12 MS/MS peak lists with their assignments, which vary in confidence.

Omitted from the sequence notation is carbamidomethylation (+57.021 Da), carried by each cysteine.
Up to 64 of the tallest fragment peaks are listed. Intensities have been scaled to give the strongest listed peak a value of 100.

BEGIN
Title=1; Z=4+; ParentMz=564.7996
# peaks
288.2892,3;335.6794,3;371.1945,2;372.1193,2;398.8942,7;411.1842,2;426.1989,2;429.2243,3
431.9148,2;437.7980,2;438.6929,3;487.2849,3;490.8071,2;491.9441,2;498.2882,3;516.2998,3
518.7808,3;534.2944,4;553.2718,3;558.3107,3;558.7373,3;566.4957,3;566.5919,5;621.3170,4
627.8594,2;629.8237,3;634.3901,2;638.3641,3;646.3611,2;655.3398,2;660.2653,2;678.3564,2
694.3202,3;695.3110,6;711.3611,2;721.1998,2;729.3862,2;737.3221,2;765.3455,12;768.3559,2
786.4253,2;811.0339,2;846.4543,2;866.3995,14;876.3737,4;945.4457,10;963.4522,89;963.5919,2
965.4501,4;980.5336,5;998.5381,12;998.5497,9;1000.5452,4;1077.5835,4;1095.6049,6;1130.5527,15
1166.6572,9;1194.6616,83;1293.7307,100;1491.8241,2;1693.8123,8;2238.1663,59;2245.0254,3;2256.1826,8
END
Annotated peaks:
694.3202: y5
765.3455: y6 +A
866.3995: y7 +T
963.4522: y8 +P
629.8237: y11++ +PVV
998.5381: b9
1095.6049: b10 +P
1194.6616: b11 +V
398.8942: b11+++
1293.7307: b12 +V
431.9148: b12+++
1491.8241: b14 +PT
846.4543: b16++ +AE
945.4457: y8-H2O
621.3170: y11-NH3++
980.5336: b9-H2O
1077.5835: b10-H2O
638.3641: b12-H2O++
2256.1826: precursor
Top candidate: KFGK[Lactyl]HGGTIPVVPTAEFQDR [outside chance]; alternatively K[Lactyl]FGKHGGTIPVVPTAEFQDR [outside chance]
Localization is not certain.

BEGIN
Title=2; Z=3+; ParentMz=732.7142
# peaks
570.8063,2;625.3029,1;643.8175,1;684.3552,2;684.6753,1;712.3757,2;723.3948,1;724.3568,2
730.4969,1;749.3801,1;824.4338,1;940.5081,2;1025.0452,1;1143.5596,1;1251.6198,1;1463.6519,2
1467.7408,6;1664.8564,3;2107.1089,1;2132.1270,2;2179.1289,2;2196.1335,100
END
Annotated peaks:
1143.5596: y11
1664.8564: y16
1025.0452: y19++ +GIK[hydroxyisobutyryl]
570.8063: b10++
824.4338: y8-H2O
724.3568: y14-NH3++
2196.1335: precursor
Top candidate: M[Oxidation]GIK[hydroxyisobutyryl]TVAIHSDVDASSVHVK [outside chance]

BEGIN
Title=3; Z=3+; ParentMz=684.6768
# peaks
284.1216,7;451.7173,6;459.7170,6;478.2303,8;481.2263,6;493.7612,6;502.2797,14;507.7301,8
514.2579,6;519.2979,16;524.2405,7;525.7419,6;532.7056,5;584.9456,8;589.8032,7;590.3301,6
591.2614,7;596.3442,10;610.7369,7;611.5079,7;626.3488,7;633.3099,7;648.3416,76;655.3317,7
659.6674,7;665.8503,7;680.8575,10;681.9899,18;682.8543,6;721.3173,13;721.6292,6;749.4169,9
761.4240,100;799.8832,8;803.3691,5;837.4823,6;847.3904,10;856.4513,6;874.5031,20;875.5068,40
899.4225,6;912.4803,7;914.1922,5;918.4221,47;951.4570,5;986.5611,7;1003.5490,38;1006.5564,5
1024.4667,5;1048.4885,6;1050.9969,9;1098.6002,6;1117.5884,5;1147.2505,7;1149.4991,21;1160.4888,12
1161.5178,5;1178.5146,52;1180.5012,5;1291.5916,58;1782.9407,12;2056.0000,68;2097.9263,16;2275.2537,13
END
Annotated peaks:
519.2979: y4
648.3416: y5 +E
761.4240: y6 +L
874.5031: y7 +I
1003.5490: y8 +E
502.2797: y8++
918.4221: b7
459.7170: b7++
1178.5146: b9 +ME
1291.5916: b10 +I
493.7612: y8-NH3++
1160.4888: b9-H2O
Top candidate: AMKDEEK[hydroxyisobutyryl]MEILEMQLK [uncertain]

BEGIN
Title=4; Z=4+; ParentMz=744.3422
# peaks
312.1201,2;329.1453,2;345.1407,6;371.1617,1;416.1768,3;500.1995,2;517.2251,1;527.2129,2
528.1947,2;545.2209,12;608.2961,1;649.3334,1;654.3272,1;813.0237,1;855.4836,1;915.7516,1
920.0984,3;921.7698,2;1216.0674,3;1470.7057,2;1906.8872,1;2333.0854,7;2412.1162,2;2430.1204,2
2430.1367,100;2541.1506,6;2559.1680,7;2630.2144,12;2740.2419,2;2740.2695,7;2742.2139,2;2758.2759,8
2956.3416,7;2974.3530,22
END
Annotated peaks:
855.4836: y6
649.3334: y10++
2333.0854: y21
2430.1204: y22 +P
2559.1680: y23 +E
2630.2144: y24 +A
2758.2759: y25 +Q
920.0984: y25+++
345.1407: b3 +SEQ
416.1768: b4 +A
545.2209: b5 +E
2412.1162: y22-H2O
2541.1506: y23-H2O
2740.2695: y25-H2O
527.2129: b5-H2O
528.1947: b5-NH3
517.2251: a5
2974.3530: precursor
329.1453: internal-EQA
Top candidate: SEQAEPPAAADTHEAGDQNEAEK[hydroxyisobutyryl]SHLR [outside chance]

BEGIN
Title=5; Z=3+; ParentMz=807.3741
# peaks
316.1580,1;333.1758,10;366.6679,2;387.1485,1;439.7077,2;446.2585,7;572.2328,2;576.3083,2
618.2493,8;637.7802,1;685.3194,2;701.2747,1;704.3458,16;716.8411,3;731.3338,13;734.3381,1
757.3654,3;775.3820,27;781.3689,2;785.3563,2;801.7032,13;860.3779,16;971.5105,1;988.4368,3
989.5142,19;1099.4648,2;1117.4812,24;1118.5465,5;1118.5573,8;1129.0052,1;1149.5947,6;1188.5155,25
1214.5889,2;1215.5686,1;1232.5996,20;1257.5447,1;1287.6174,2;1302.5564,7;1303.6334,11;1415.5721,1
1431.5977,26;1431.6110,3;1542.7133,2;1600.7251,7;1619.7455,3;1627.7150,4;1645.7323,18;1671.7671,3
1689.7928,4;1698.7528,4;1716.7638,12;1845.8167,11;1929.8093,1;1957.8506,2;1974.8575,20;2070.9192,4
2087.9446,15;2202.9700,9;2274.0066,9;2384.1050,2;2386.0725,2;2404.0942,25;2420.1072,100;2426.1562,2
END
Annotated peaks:
333.1758: y3 +DAK
446.2585: y4 +I
704.3458: y6 +EE
775.3820: y7 +A
989.5142: y8 +K[hydroxyisobutyryl]
1118.5573: y9 +E
1232.5996: y10 +N
1303.6334: y11 +A
716.8411: y12++ +E
1689.7928: y14 +EQ
618.2493: b5
731.3338: b6 +I
860.3779: b7 +E
988.4368: b8 +Q
1117.4812: b9 +E
1188.5155: b10 +A
1302.5564: b11 +N
1431.5977: b12 +E
1645.7323: b13 +K[hydroxyisobutyryl]
1716.7638: b14 +A
1845.8167: b15 +E
1974.8575: b16 +E
2087.9446: b17 +I
2202.9700: b18 +D
2274.0066: b19 +A
757.3654: y7-H2O
971.5105: y8-H2O
1214.5889: y10-H2O
1215.5686: y10-NH3
1542.7133: y13-H2O
1671.7671: y14-H2O
1099.4648: b9-H2O
1627.7150: b13-H2O
1698.7528: b14-H2O
2070.9192: b17-NH3
801.7032: precursor-NH3+++
2420.1072: precursor
387.1485: internal-EQE
Top candidate: HMMAFIEQEANEK[hydroxyisobutyryl]AEEIDAK [probable]

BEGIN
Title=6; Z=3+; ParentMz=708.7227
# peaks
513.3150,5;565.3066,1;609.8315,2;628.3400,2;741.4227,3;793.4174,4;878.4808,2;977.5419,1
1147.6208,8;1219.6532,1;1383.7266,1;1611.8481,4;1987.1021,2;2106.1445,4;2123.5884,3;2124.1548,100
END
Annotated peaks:
513.3150: y4
628.3400: y5 +D
741.4227: y6 +L
878.4808: y7 +H
1147.6208: y10 +PAT
609.8315: y11++ +A
1987.1021: y17
565.3066: b4
793.4174: b6 +VE
977.5419: b8 +IA
1383.7266: b12
1611.8481: b14 +LD
2124.1548: precursor
Top candidate: HQK[Lactyl]VVEIAPATHLDPQLR [probable]

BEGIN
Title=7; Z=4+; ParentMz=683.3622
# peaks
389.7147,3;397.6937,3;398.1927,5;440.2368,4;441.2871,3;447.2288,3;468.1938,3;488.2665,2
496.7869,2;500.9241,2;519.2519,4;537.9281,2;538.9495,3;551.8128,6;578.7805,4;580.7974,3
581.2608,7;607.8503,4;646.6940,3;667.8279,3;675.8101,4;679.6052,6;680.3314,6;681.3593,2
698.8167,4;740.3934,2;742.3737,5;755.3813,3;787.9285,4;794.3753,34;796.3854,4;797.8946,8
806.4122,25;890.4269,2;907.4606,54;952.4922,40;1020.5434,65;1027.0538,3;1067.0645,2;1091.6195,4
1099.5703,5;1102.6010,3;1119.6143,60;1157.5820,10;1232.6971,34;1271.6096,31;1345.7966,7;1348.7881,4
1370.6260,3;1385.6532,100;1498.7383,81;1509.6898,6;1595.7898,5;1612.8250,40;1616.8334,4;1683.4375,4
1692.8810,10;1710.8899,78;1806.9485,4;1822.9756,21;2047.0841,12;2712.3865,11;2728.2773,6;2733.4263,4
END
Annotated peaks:
952.4922: y10
1099.5703: y11 +F
1271.6096: y13 +N[Deamidated]G
1385.6532: y14 +N
1498.7383: y15 +L
806.4122: y16++ +L
1710.8899: y17 +V
581.2608: b6
680.3314: b7 +V
794.3753: b8 +N
397.6937: b8++
907.4606: b9 +I
1020.5434: b10 +I
1119.6143: b11 +V
1232.6971: b12 +L
787.9285: b15++ +LNN[Deamidated]
797.8946: y16-NH3++
1692.8810: y17-H2O
1806.9485: y18-NH3
1067.0645: y21-NH3++
890.4269: b9-NH3
607.8503: b12-H2O++
1091.6195: a11
Top candidate: EHGGSIVNIIVLLNN[Deamidated]GFPTAAHTGAAR [probable]

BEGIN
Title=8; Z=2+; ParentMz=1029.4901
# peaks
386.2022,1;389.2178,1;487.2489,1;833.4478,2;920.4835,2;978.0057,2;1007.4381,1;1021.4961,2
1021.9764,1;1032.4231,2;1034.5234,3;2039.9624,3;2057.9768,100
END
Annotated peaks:
389.2178: y3 +DVR
833.4478: y6 +PFK[Lactyl]
920.4835: y7 +S
1034.5234: y8 +N
386.2022: b4
487.2489: b5 +T
1007.4381: b10-NH3
2057.9768: precursor
Top candidate: TGNITSEGTYNSPFK[Lactyl]DVR [outside chance]

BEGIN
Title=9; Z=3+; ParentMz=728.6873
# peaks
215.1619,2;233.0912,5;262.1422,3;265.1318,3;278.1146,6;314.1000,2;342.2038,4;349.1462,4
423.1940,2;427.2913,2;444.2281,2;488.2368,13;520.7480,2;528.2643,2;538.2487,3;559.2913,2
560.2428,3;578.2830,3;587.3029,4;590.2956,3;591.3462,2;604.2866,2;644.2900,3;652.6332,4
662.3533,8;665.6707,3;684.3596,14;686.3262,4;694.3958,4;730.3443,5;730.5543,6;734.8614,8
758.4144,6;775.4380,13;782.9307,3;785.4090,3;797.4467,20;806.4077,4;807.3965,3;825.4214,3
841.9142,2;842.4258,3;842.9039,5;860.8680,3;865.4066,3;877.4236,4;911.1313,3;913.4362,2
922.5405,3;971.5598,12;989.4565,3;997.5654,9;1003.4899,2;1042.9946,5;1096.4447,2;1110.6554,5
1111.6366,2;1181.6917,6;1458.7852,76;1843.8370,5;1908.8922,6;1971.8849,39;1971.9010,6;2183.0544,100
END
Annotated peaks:
423.1940: y3 +M[Oxidation]EK
560.2428: y4 +H
877.4236: y7 +AFV
520.7480: y8++ +Y
734.8614: y11++ +VK[hydroxyisobutyryl]D
841.9142: y13++ +DV
1971.8849: y15 +EC
1042.9946: y16++ +I
342.2038: b3 +VIE
1908.8922: b15
Top candidate: VIECDVVK[hydroxyisobutyryl]DYAFVHM[Oxidation]EK [probable]

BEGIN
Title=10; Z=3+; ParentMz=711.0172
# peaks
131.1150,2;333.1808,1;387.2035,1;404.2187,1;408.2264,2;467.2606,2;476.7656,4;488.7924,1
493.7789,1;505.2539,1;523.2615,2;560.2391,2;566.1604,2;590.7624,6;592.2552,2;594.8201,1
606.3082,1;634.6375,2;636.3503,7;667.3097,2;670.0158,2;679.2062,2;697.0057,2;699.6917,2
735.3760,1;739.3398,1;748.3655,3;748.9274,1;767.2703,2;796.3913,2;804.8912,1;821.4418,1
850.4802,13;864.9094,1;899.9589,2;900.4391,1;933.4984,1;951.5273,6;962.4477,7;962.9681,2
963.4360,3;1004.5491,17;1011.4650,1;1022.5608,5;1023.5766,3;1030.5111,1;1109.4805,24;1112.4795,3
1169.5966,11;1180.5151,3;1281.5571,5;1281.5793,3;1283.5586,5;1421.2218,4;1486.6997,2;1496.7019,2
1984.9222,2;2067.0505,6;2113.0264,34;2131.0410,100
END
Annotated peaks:
333.1808: y3 +GEK
404.2187: y4 +A
962.4477: y9
1109.4805: y10 +M[Oxidation]
1180.5151: y11 +A
590.7624: y11++
1281.5571: y12 +T
748.3655: y13++ +K[hydroxyisobutyryl]
804.8912: y14++ +L
1030.5111: y18++
523.2615: b5
636.3503: b6 +L
850.4802: b7 +K[hydroxyisobutyryl]
951.5273: b8 +T
1022.5608: b9 +A
1169.5966: b10 +M[Oxidation]
1984.9222: b18
739.3398: y13-H2O++
796.3913: y14-NH3++
505.2539: b5-H2O
933.4984: b8-H2O
467.2606: b8-H2O++
1004.5491: b9-H2O
2131.0410: precursor
Top candidate: AHSNILK[hydroxyisobutyryl]TAM[Oxidation]DNSEIAGEK [probable]

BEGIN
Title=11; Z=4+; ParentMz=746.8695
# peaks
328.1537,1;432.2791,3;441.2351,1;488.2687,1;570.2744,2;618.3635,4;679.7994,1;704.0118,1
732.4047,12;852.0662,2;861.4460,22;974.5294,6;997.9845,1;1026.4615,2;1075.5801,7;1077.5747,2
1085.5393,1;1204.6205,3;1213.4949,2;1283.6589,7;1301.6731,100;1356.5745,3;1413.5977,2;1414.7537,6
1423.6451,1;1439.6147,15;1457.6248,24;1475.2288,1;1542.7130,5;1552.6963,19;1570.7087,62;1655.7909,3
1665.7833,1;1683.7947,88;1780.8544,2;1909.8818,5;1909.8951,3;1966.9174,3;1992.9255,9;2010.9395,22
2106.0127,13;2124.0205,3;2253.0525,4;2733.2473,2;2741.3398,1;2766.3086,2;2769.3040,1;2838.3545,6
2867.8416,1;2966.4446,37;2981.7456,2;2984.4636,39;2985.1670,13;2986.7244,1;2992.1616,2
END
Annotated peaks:
432.2791: y3 +K[hydroxyisobutyryl]AK
618.3635: y4 +W
732.4047: y5 +N
861.4460: y6 +E
974.5294: y7 +L
1075.5801: y8 +T
1204.6205: y9 +E
1301.6731: y10 +P
1414.7537: y11 +L
1026.4615: b8
1356.5745: b12
1457.6248: b13 +T
1570.7087: b14 +L
1683.7947: b15 +L
1780.8544: b16 +P
1909.8951: b17 +E
2010.9395: b18 +T
2124.0205: b19 +L
2253.0525: b20 +E
2838.3545: b24
1283.6589: y10-H2O
1439.6147: b13-H2O
1552.6963: b14-H2O
1665.7833: b15-H2O
1992.9255: b18-H2O
2106.0127: b19-H2O
1542.7130: a14
1655.7909: a15
2984.4636: precursor
441.2351: internal-LPET
570.2744: internal-PETLE
Top candidate: FPHLHSCFSGGETLLPETLENWK[hydroxyisobutyryl]AK [probable]

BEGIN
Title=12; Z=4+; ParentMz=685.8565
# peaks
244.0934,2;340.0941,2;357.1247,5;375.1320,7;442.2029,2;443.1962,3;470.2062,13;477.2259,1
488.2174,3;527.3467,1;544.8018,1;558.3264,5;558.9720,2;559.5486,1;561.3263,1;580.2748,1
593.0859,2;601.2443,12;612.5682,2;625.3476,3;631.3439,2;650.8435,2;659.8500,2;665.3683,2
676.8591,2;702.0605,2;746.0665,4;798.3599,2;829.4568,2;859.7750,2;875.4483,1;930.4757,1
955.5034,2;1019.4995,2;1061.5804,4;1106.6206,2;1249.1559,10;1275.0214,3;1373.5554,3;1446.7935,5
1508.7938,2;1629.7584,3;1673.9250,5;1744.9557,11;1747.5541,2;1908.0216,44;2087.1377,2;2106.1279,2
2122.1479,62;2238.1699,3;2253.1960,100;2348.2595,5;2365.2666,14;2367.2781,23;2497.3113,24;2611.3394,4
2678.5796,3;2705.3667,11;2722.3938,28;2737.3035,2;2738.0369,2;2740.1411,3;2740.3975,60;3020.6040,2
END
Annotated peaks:
558.3264: y5
1106.6206: y10
659.8500: y12++ +PD
1446.7935: y13 +K
1673.9250: y15 +QV
1744.9557: y16 +A
1908.0216: y17 +Y
2122.1479: y18 +K[hydroxyisobutyryl]
1061.5804: y18++
2253.1960: y19 +M
2497.3113: y21 +ML
1249.1559: y21++
2611.3394: y22 +N
244.0934: b2 +EN
375.1320: b3 +M
488.2174: b4 +L
544.8018: y10-H2O++
650.8435: y12-H2O++
2348.2595: y20-H2O
357.1247: b3-H2O
470.2062: b4-H2O
601.2443: b5-H2O
1019.4995: b17-NH3++
2740.3975: precursor
Top candidate: ENMLMK[hydroxyisobutyryl]YAQVKPDGTYVKPLSNK [probable]

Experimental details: Source species: Mus musculus. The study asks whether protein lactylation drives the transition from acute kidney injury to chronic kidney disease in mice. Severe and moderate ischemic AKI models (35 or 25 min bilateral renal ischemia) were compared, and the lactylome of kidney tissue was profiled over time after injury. Peptides were produced with trypsin as the protease. Instrument of acquisition: timsTOF Pro. Note that fragments of known charge are reported as if singly charged.